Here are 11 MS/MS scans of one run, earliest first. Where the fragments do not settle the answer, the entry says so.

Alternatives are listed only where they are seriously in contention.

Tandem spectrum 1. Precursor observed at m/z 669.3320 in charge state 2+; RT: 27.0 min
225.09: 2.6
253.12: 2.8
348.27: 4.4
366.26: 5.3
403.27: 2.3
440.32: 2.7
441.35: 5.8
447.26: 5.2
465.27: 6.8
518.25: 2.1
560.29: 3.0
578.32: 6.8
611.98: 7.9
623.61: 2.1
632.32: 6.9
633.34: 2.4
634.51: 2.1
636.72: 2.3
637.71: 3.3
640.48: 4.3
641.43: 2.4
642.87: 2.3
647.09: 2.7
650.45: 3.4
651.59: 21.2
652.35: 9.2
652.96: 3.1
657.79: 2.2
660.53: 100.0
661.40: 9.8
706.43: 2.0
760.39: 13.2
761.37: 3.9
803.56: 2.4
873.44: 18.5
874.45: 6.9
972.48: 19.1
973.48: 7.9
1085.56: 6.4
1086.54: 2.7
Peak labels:
- 403.27: y3 +NNR
- 518.25: y4 +D
- 632.32: y5 +N
- 760.39: y6 +Q
- 873.44: y7 +I
- 972.48: y8 +V
- 1085.56: y9 +I
- 611.98: y10^2+ +H
- 253.12: b2 +N[Deamidated]H
- 366.26: b3 +I
- 465.27: b4 +V
- 578.32: b5 +I
- 706.43: b6 +Q
- 348.27: b3-H2O
- 447.26: b4-H2O
- 560.29: b5-H2O
- 803.56: b7-NH3
- 225.09: a2
- 660.53: p-H2O^2+
- 633.34: y5 M+1
- 761.37: y6 M+1
- 874.45: y7 M+1
- 973.48: y8 M+1
- 1086.54: y9 M+1
Possible peptides:
  N[Deamidated]HIVIQNDNNR 98%

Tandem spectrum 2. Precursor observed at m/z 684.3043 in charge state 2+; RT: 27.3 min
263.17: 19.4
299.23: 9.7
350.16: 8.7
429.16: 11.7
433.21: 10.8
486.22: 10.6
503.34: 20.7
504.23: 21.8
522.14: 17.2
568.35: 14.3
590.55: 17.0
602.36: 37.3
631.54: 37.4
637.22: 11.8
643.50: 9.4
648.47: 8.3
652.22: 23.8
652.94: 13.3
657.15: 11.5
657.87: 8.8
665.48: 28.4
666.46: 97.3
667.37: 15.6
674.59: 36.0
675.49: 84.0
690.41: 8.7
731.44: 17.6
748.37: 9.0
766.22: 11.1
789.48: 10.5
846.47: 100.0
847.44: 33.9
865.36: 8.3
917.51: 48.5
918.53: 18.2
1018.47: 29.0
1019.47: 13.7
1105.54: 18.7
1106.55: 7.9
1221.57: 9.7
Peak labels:
- 503.34: y4
- 602.36: y5 +V
- 731.44: y6 +E
- 846.47: y7 +N[Deamidated]
- 917.51: y8 +A
- 1018.47: y9 +T
- 1105.54: y10 +S
- 263.17: b2 +M[Oxidation]D
- 350.16: b3 +S
- 522.14: b5 +TA
- 637.22: b6 +N[Deamidated]
- 766.22: b7 +E
- 865.36: b8 +V
- 1221.57: b11 +EQV
- 486.22: y4-NH3
- 433.21: b4-H2O
- 504.23: b5-H2O
- 748.37: b7-H2O
- 675.49: p-H2O^2+
- 847.44: y7 M+1
- 918.53: y8 M+1
- 1019.47: y9 M+1
- 1106.55: y10 M+1
Possible peptides:
  M[Oxidation]DSTAN[Deamidated]EVEQVK 99%

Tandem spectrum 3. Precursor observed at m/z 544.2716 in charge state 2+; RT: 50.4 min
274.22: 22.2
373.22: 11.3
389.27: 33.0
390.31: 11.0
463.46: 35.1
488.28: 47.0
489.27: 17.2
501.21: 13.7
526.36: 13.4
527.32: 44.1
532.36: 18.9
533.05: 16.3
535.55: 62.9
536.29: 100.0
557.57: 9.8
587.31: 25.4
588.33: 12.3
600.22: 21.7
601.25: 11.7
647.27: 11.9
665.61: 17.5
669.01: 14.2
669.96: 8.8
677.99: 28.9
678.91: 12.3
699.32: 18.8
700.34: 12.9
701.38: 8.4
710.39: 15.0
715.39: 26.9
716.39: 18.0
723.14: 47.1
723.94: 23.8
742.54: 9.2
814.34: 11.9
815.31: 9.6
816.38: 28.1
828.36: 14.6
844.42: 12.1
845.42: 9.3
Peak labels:
- 274.22: y2 +VR
- 389.27: y3 +D
- 488.28: y4 +V
- 587.31: y5 +V
- 715.39: y6 +Q
- 844.42: y7 +E
- 373.22: b4
- 501.21: b5 +Q
- 600.22: b6 +V
- 699.32: b7 +V
- 814.34: b8 +D
- 535.55: p-H2O^2+
- 390.31: y3 M+1
- 489.27: y4 M+1
- 588.33: y5 M+1
Possible peptides:
  N[Deamidated]GAEQVVDVR 90%

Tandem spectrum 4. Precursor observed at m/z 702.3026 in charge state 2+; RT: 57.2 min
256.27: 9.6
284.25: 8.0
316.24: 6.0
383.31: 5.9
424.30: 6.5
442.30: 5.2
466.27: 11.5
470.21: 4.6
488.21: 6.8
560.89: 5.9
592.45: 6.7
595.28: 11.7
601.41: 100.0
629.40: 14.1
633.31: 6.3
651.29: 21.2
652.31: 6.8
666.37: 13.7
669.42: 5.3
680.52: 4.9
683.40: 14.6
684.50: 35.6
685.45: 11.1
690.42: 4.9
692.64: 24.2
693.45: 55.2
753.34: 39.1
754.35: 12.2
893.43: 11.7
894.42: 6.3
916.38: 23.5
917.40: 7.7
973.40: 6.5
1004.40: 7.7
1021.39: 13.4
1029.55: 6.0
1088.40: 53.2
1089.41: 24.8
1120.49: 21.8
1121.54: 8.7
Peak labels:
- 466.27: y4
- 595.28: y5 +E
- 666.37: y6 +A
- 753.34: y7 +S
- 916.38: y8 +Y
- 973.40: y9 +G
- 1088.40: y10 +N[Deamidated]
- 601.41: y11^2+ +L
- 316.24: b3 +SDL
- 488.21: b5 +N[Deamidated]G
- 651.29: b6 +Y
- 592.45: y11-H2O^2+
- 470.21: b5-H2O
- 633.31: b6-H2O
- 1021.39: b10-H2O
- 693.45: p-H2O^2+
- 652.31: b6 M+1
- 754.35: y7 M+1
- 917.40: y8 M+1
- 1089.41: y10 M+1
Possible peptides:
  SDLN[Deamidated]GYSAETMSK 99%

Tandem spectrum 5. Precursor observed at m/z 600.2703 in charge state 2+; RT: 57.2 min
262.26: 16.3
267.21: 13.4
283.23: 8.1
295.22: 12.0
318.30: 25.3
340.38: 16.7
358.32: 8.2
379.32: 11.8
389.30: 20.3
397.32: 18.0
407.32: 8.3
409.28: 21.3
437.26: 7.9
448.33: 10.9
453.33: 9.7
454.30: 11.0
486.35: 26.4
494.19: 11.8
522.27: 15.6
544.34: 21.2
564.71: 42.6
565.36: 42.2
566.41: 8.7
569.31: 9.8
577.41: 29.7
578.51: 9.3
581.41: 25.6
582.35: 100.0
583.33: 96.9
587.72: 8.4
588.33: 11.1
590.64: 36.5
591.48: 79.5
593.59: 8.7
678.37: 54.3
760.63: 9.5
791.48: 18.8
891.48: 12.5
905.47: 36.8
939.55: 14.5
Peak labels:
- 262.26: y2 +SR
- 448.33: y4 +AN[Deamidated]
- 577.41: y5 +E
- 678.37: y6 +T
- 791.48: y7 +L
- 905.47: y8 +N
- 453.33: y8^2+
- 295.22: b2 +MY
- 409.28: b3 +N
- 522.27: b4 +L
- 267.21: a2
- 591.48: p-H2O^2+
- 578.51: y5 M+1
Possible peptides:
  MYNLTEAN[Deamidated]SR 95%

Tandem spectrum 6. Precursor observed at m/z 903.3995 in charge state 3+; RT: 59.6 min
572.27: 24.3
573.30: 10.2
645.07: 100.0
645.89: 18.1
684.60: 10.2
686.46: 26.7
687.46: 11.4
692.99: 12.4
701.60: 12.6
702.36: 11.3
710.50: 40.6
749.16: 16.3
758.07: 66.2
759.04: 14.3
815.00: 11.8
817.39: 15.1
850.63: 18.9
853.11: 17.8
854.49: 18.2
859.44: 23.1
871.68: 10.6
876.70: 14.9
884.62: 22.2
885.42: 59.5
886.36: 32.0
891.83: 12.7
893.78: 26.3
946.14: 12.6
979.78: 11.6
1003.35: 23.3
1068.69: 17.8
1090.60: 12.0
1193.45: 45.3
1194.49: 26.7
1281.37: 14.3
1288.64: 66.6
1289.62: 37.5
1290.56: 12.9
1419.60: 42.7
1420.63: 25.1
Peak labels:
- 572.27: y5
- 686.46: y6 +N
- 817.39: y7 +M
- 1003.35: y9 +VS
- 1090.60: y10 +S
- 1288.64: y12 +PT
- 645.07: y12^2+
- 758.07: y14^2+ +PE
- 815.00: y15^2+ +N
- 979.78: y18^2+ +NKS
- 850.63: y23^3+
- 1193.45: b11
- 1419.60: b13 +PE
- 710.50: b13^2+
- 853.11: b16^2+ +PTS
- 946.14: b18^2+ +VS
- 1068.69: b20^2+ +MN
- 1281.37: b24^2+
- 573.30: y5 M+1
- 687.46: y6 M+1
- 1194.49: b11 M+1
- 1289.62: y12 M+1
- 1420.63: b13 M+1
Possible peptides:
  SAMDESENKSNPEPTSVSMNPDNVK selected as M+1 99%

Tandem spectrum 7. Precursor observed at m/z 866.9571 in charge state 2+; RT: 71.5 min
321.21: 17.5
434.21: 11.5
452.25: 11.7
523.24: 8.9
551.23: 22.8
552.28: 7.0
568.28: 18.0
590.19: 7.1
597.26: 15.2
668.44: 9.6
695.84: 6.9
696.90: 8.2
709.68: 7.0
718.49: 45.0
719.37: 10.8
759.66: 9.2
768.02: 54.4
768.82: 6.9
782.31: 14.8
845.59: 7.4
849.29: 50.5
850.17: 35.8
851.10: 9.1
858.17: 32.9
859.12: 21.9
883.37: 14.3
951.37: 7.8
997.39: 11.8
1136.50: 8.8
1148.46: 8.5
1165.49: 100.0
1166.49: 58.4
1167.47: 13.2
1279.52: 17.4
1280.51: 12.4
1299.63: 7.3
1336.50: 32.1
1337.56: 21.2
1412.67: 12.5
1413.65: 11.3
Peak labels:
- 321.21: y2 +C[Propionamide]K
- 434.21: y3 +I
- 597.26: y4 +Y
- 782.31: y6 +NA
- 883.37: y7 +T
- 997.39: y8 +N
- 1165.49: y10 +PA
- 1279.52: y11 +N
- 1336.50: y12 +G
- 718.49: y13^2+ +V
- 768.02: y14^2+ +V
- 568.28: b6
- 951.37: b10
- 1136.50: b12 +NA
- 1299.63: b13 +Y
- 1412.67: b14 +I
- 1148.46: y10-NH3
- 551.23: b6-NH3
- 858.17: p-H2O^2+
- 552.28: b6-NH3 M+1
- 1166.49: y10 M+1
- 1280.51: y11 M+1
- 1337.56: y12 M+1
- 1413.65: b14 M+1
Possible peptides:
  VVVVGNPANTNAYIC[Propionamide]K 75%

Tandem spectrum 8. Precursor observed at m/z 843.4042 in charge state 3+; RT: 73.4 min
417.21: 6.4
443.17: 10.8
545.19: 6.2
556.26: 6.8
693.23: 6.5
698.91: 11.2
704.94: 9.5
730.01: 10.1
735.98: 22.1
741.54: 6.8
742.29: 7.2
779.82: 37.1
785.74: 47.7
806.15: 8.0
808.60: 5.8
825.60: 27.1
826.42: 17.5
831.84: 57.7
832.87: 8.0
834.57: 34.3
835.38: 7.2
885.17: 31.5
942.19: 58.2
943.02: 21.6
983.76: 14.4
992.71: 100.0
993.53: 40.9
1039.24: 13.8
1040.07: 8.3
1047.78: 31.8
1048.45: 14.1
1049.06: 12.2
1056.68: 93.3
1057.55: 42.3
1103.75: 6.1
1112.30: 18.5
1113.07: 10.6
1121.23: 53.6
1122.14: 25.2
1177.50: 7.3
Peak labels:
- 806.15: y13^2+
- 834.57: y14^2+ +G
- 885.17: y15^2+ +T
- 942.19: y16^2+ +N
- 992.71: y17^2+ +T
- 1056.68: y18^2+ +Q
- 704.94: y18^3+
- 1121.23: y19^2+ +E
- 1177.50: y20^2+ +L
- 785.74: y20^3+
- 417.21: b4
- 545.19: b5 +Q
- 825.60: y14-H2O^2+
- 983.76: y17-H2O^2+
- 1112.30: y19-H2O^2+
- 742.29: b7-H2O
Possible peptides:
  SSLEQTNTGGVYEIC[Carbamidomethyl]C[Carbamidomethyl]TE[Methyl]KPLK 20%
  SSLEQTNTGGVYE[Methyl]IC[Carbamidomethyl]C[Carbamidomethyl]TEKPLK 10%

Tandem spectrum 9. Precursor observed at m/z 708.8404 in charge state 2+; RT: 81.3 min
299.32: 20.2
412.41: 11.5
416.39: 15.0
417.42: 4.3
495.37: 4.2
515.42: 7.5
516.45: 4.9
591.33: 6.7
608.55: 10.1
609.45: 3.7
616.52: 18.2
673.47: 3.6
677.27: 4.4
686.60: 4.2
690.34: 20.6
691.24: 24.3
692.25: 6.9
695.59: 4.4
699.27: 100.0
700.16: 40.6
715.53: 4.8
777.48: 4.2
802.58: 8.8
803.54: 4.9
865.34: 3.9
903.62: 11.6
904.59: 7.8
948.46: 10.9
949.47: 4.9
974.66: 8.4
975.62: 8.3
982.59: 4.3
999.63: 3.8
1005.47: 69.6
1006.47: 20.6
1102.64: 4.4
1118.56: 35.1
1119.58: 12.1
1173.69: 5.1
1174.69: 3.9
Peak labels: none made
Possible peptides: unidentified

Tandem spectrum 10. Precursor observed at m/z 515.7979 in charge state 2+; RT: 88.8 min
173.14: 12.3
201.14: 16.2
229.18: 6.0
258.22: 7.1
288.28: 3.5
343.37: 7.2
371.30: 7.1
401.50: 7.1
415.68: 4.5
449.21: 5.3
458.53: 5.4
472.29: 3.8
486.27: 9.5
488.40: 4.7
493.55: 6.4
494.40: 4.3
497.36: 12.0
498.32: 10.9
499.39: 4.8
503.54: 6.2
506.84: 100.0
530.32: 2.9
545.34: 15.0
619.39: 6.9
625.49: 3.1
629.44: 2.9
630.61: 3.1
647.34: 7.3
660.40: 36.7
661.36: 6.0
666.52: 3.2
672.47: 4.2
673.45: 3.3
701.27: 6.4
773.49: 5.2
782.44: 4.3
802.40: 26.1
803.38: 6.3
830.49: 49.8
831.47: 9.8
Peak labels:
- 288.28: y2 +IR
- 488.40: y4 +SL
- 545.34: y5 +G
- 660.40: y6 +N[Deamidated]
- 773.49: y7 +L
- 830.49: y8 +G
- 472.29: y9^2+ +L
- 201.14: b2 +SL
- 258.22: b3 +G
- 371.30: b4 +L
- 486.27: b5 +N[Deamidated]
- 173.14: a2
- 506.84: p-H2O^2+
- 661.36: y6 M+1
- 831.47: y8 M+1
Possible peptides:
  SLGLN[Deamidated]GSLIR 99%

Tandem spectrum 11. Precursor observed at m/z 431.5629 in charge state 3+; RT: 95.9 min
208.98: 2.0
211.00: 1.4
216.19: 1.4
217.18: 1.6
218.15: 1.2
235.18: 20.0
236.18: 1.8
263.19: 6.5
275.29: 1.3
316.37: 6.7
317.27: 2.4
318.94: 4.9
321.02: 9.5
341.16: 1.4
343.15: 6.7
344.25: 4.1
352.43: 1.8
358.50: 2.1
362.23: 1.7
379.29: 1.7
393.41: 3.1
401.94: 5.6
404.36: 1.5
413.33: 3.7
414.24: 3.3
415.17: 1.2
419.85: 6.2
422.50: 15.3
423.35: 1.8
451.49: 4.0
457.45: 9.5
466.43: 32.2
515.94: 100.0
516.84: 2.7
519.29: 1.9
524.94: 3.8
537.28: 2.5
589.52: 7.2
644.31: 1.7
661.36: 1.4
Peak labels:
- 401.94: y7^2+
- 466.43: y8^2+ +E
- 515.94: y9^2+ +V
- 589.52: y10^2+ +F
- 263.19: b2 +N[Deamidated]F
- 457.45: y8-H2O^2+
- 235.18: a2 or y6^3+
Possible peptides:
  N[Deamidated]FVEVALDEKK 98%

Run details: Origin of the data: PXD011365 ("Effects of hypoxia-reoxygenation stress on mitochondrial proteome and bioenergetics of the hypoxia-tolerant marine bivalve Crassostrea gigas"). The origin of the sample is Magallana gigas. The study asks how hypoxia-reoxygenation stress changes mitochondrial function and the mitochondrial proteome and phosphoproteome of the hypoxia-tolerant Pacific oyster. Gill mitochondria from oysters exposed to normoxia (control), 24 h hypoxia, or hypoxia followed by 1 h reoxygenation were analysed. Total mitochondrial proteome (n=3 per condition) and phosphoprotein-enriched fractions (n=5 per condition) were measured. The sample: material: gill mitochondria; extract: phosphoprotein-enriched mitochondrial proteins. Digestion: trypsin. Frag. method: CID. Expect fragment mass errors of up to 0.5 m/z.